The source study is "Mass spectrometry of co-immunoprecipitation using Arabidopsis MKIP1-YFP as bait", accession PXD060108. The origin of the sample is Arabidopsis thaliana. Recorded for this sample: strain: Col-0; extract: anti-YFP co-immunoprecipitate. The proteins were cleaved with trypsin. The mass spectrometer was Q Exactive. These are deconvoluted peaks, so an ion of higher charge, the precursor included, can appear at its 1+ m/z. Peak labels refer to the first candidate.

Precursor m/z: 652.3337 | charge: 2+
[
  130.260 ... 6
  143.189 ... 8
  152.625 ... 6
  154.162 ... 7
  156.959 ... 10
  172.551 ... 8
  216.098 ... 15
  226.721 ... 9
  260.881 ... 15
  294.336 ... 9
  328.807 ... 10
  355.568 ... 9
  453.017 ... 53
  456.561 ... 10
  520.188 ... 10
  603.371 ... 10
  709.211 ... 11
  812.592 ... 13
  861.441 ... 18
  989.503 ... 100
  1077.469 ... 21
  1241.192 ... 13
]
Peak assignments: 861.441 [y_8], 989.503 [y_10], 216.098 [b_3]
Rank 1: GASVGANSNGLQTK
How sure: possible
Other candidates: -
Neutral mass: 1302.653 Da